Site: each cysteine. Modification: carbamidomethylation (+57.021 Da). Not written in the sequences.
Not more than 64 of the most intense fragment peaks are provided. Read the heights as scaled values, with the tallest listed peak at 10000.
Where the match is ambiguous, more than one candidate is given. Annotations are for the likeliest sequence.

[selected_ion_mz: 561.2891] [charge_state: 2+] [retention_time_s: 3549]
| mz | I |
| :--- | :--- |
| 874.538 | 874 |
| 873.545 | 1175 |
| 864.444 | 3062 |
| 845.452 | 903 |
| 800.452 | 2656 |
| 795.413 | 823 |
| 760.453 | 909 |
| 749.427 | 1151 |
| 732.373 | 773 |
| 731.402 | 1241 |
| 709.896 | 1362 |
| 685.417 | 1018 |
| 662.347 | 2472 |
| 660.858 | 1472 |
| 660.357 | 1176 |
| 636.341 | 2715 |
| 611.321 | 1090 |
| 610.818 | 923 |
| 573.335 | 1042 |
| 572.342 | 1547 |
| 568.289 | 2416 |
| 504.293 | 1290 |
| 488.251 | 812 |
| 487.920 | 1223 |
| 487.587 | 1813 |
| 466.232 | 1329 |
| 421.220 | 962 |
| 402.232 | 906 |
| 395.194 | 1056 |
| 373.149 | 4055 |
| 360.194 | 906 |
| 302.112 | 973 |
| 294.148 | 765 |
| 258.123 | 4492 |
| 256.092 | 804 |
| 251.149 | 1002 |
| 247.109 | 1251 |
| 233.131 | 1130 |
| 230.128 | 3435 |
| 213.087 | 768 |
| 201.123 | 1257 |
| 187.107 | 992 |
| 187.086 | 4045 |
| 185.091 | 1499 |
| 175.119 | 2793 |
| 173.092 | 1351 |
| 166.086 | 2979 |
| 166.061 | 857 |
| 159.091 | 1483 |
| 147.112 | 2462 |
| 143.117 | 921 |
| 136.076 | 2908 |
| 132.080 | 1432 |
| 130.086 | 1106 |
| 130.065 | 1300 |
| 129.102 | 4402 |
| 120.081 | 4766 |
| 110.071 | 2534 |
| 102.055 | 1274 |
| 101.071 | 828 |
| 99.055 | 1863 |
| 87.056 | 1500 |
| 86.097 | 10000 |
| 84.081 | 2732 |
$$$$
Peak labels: 147.112 [y1 +K], 294.148 [y2 +M[Oxidation]], 395.194 [y3 +T], 466.232 [y4 +A], 636.341 [y6 +GI], 749.427 [y7 +I], 864.444 [y8 +D], 258.123 [b2 +AW], 373.149 [b3 +D], 129.102 [y1-H2O], 130.086 [y1-NH3], 402.232 [y4-CH4SO], 572.342 [y6-CH4SO], 731.402 [y7-H2O], 800.452 [y8-CH4SO], 230.128 [a2], 84.081 [imm K-NH3], 86.097 [imm L/I], 159.091 [imm W]
Top candidate: AWDIGIATM[Oxidation]K
Confidence: 0.99
Formula: C50H80N12O15S; Calculated mass: 1120.5587 Da; Precursor error: +4.4 ppm; Cleavages seen: 7 of 9; Stretches of unproven order: A1-W2, G5-I6

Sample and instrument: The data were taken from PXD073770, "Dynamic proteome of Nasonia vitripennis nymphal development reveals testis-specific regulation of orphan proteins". Species of origin: Nasonia vitripennis. The proteins had been digested by trypsin. The mass spectrometer was Q Exactive HF.